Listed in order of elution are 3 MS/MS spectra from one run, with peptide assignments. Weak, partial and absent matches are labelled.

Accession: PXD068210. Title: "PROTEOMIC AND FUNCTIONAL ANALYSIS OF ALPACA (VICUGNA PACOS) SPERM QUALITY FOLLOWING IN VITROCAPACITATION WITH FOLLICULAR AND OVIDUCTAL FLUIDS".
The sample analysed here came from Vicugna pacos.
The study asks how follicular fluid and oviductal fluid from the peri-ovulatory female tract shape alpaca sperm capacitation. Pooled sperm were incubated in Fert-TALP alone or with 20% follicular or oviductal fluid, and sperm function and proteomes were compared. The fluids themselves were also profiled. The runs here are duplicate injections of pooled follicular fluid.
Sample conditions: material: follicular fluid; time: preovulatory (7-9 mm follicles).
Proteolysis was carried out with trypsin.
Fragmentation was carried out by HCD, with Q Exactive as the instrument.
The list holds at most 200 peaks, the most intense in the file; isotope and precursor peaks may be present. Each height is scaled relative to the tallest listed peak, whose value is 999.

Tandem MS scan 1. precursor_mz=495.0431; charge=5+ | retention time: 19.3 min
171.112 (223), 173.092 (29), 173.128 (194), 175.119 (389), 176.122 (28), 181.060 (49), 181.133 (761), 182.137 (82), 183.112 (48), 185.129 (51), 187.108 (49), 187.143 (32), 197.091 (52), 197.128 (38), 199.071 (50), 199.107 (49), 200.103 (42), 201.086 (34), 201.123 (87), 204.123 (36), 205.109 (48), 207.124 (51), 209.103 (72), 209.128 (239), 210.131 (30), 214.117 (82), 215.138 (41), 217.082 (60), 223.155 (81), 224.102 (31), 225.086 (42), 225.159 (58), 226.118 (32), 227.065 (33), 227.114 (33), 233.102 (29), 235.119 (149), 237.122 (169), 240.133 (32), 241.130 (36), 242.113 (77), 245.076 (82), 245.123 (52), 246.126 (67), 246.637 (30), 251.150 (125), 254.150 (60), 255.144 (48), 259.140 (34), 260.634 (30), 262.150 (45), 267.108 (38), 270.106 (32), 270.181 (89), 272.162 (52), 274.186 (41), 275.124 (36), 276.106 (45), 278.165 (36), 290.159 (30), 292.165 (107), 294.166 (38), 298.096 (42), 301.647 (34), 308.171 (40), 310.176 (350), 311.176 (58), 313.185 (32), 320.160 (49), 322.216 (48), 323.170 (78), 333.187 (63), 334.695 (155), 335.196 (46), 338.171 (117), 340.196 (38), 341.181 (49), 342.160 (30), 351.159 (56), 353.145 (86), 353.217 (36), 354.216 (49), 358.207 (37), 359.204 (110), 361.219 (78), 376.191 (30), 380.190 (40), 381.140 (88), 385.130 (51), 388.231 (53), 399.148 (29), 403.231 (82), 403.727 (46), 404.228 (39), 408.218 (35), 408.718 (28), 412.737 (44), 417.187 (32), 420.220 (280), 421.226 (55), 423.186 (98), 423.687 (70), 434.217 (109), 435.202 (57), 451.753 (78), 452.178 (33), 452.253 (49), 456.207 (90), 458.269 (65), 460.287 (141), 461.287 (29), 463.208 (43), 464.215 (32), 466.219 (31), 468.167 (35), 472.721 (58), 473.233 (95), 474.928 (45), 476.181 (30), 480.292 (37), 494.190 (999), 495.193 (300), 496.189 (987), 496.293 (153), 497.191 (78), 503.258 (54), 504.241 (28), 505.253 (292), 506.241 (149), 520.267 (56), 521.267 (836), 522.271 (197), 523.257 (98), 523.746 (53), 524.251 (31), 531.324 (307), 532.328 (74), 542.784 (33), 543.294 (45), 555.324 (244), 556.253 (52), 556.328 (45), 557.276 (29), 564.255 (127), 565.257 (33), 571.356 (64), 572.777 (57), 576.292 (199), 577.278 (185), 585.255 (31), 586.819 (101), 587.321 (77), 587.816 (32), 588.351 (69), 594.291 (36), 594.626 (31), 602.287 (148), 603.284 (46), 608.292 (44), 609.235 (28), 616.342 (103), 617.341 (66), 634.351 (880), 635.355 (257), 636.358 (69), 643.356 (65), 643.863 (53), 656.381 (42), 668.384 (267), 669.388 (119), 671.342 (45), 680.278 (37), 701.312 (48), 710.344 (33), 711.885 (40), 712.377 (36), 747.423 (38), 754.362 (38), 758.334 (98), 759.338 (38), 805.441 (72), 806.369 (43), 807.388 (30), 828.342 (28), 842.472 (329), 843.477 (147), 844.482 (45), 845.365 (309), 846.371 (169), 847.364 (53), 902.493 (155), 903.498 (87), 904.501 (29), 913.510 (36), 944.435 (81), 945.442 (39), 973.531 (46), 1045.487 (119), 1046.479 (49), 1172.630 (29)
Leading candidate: K[Carbamyl]SVDEAESC[Carbamidomethyl]HLAQAPHHAVVSR
Estimated confidence: toss-up
Next best: [Carbamyl]-KSVDEAESC[Carbamidomethyl]HLAQAPHHAVVSR (toss-up)
Protein's organism: Vicugna pacos
Interpreted peaks for the leading candidate: 175.12 [y1+]; 176.12 [y1+ M+1]; 237.12 [b4++]; 241.13 [b2-H2O+]; 242.11 [b2-NH3+]; 245.12 [y2-NH3+]; 259.14 [b2+]; 262.15 [y2+]; 270.18 [internal AVV]; 308.17 [internal HAV]; 313.19 [internal LAQ]; 334.70 [y6++]; 335.20 [y6++ M+1]; 340.20 [b3-H2O+]; 341.18 [b3-NH3+]; 358.21 [b3+]; 361.22 [y3+]; 385.13 [internal SC[Carbamidomethyl]H]; 434.22 [internal QAPH]; 451.75 [y8++]; 452.25 [y8++ M+1]; 456.21 [b4-NH3+]; 460.29 [y4+]; 461.29 [y4+ M+1]; 473.23 [b4+]; 474.93 [y13+++]; 531.32 [y5+]; 532.33 [y5+ M+1]; 542.78 [y10-NH3++]; 556.25 [b15+++]; 557.28 [y15+++]; 585.26 [b5-NH3+]; 586.82 [y11++]; 587.32 [y11++ M+1]; 634.35 [y12-H2O++]; 643.36 [y12++]; 643.86 [y12++ M+1]; 668.38 [y6+]; 669.39 [y6+ M+1]; 711.89 [y13++]; 805.44 [y7+]; 902.49 [y8+]; 903.50 [y8+ M+1]; 904.50 [y8+ M+2]; 973.53 [y9+]; 1172.63 [y11+]

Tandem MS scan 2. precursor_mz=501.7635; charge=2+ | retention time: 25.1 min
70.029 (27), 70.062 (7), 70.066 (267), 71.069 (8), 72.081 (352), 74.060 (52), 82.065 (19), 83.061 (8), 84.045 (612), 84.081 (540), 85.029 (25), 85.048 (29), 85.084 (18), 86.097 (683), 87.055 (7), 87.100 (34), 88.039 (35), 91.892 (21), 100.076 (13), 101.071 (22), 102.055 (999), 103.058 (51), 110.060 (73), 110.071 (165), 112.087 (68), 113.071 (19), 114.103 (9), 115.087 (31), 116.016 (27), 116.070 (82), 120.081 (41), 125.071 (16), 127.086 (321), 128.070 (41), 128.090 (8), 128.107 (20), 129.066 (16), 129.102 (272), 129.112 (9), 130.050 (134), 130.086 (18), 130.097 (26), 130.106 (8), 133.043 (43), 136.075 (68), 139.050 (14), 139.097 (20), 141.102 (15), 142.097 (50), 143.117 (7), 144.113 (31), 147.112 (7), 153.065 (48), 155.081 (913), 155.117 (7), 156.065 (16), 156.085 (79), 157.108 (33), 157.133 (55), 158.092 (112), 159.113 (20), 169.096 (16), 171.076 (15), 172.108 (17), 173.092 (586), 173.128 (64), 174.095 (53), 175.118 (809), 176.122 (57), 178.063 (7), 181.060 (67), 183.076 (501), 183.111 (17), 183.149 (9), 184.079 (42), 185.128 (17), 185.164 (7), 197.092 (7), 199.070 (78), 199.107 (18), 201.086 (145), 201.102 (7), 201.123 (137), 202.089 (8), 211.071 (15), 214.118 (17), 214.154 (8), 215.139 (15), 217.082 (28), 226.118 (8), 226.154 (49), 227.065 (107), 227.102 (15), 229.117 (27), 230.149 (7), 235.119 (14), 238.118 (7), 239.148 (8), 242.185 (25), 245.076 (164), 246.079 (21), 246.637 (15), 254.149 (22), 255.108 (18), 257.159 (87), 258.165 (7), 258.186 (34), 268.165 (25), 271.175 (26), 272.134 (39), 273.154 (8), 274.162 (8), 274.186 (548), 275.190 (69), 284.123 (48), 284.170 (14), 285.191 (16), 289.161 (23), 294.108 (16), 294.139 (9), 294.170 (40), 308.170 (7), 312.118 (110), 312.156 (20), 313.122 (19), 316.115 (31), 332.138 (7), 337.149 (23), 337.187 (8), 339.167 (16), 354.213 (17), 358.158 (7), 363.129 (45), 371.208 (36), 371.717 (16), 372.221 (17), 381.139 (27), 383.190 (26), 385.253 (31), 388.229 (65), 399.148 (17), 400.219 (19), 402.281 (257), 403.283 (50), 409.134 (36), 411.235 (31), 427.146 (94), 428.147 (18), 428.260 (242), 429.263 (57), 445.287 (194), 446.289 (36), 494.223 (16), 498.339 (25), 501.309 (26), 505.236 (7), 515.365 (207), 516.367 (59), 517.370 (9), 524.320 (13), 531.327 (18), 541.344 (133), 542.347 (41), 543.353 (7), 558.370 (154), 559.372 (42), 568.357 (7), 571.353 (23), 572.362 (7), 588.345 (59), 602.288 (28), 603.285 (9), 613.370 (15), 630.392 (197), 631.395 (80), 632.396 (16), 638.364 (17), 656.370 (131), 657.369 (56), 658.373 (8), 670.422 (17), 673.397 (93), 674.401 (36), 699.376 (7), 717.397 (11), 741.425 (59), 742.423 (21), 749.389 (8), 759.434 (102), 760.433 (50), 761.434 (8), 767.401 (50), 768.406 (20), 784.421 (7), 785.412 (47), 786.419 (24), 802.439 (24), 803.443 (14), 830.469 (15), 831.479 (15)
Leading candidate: EAEDLK[Carbamyl]VR
Estimated confidence: very likely
Mods: carbamylation on K6 | Formula: C41H71N13O16 | Calculated monoisotopic mass: 1001.5142 Da | Intensity explained: 55% | Protein's organism: Vicugna pacos
Interpreted peaks: 72.08 [V immonium]; 84.05 [E-H2O immonium]; 85.05 [E-H2O immonium M+1]; 86.10 [L/I immonium]; 87.10 [L/I immonium M+1]; 88.04 [D immonium]; 102.06 [a1+]; 103.06 [a1+ M+1]; 112.09 [R-NH3 immonium]; 129.11 [R immonium]; 157.11 [y1-H2O+]; 158.09 [y1-NH3+]; 173.09 [a2+]; 174.10 [a2+ M+1]; 175.12 [y1+]; 176.12 [y1+ M+1]; 183.08 [b2-H2O+]; 184.08 [b2-H2O+ M+1]; 201.09 [b2+]; 201.12 [internal DL-CO]; 202.09 [b2+ M+1]; 217.08 [internal ED-CO]; 227.07 [internal ED-H2O]; 229.12 [internal DL]; 245.08 [internal ED]; 246.08 [internal ED M+1]; 257.16 [y2-NH3+]; 258.17 [y2-NH3+ M+1]; 271.18 [y4-NH3++]; 274.19 [y2+]; 275.19 [y2+ M+1]; 285.19 [internal LK[Carbamyl]]; 312.12 [b3-H2O+]; 313.12 [b3-H2O+ M+1]; 316.12 [internal AED]; 358.16 [internal EDL]; 400.22 [internal DLK[Carbamyl]]; 427.15 [b4-H2O+]; 428.15 [b4-H2O+ M+1]; 428.26 [y3-NH3+]; 429.26 [y3-NH3+ M+1]; 445.29 [y3+]; 446.29 [y3+ M+1]; 541.34 [y4-NH3+]; 542.35 [y4-NH3+ M+1]; 543.35 [y4-NH3+ M+2]; 558.37 [y4+]; 559.37 [y4+ M+1]; 656.37 [y5-NH3+]; 657.37 [y5-NH3+ M+1]; 658.37 [y5-NH3+ M+2]; 673.40 [y5+]; 674.40 [y5+ M+1]; 784.42 [y6-H2O+]; 785.41 [y6-NH3+]; 786.42 [y6-NH3+ M+1]; 802.44 [y6+]; 803.44 [y6+ M+1]

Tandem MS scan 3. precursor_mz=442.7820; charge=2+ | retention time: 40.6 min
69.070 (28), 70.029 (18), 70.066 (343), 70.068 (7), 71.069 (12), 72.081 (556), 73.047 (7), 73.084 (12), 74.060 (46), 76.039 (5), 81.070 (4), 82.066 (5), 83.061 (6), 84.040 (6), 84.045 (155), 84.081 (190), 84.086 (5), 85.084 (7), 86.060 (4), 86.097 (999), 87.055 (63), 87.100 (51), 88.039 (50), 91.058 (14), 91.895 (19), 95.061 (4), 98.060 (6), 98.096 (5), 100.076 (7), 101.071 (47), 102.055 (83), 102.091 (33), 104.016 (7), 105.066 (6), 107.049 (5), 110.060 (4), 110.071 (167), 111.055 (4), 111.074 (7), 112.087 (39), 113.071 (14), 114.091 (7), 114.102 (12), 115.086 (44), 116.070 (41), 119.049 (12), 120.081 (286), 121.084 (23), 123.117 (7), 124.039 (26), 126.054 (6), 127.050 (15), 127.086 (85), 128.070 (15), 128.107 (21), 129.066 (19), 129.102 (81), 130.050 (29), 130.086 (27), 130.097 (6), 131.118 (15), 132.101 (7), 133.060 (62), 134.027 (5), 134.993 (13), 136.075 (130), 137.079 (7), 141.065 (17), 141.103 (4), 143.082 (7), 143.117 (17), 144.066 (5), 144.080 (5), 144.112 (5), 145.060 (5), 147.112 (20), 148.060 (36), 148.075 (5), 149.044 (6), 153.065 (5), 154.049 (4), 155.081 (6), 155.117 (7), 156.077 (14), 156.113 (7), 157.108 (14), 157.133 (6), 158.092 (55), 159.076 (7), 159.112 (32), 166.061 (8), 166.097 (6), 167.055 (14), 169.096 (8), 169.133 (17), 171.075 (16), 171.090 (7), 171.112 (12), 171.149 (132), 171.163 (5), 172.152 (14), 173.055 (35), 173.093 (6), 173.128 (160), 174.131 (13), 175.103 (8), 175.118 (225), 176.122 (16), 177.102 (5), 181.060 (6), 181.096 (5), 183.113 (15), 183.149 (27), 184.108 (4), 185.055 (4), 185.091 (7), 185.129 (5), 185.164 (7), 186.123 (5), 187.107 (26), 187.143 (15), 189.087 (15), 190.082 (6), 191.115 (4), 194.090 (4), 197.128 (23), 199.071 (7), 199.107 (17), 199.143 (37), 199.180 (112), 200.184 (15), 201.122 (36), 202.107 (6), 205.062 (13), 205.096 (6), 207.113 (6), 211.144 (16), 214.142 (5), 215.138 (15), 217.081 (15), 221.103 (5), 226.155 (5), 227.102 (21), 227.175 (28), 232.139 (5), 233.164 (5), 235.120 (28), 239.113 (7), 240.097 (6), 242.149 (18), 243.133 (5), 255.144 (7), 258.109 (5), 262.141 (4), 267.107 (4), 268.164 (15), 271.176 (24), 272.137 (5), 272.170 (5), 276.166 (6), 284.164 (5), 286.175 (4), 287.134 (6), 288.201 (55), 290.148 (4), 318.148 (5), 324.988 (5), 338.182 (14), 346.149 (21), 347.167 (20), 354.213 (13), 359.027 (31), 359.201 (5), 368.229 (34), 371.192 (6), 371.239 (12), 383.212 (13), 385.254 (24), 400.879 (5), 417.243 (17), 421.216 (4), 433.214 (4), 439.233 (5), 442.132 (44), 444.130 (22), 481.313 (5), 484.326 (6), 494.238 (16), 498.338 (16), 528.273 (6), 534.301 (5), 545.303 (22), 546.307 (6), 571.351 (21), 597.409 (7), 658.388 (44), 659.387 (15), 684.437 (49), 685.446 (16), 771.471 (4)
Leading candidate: LLLQEIR
Estimated confidence: likely
Interpreted peaks: 84.05 [E-H2O immonium]; 86.10 [L/I immonium]; 87.10 [L/I immonium M+1]; 101.07 [Q immonium]; 102.06 [E immonium]; 112.09 [R-NH3 immonium]; 157.11 [y1-H2O+]; 158.09 [y1-NH3+]; 175.12 [y1+]; 176.12 [y1+ M+1]; 199.18 [a2+]; 200.18 [a2+ M+1]; 227.18 [b2+]; 271.18 [y2-NH3+]; 288.20 [y2+]; 371.19 [internal LQE]; 417.24 [y3+]; 528.27 [y4-NH3+]; 545.30 [y4+]; 546.31 [y4+ M+1]; 658.39 [y5+]; 659.39 [y5+ M+1]; 771.47 [y6+]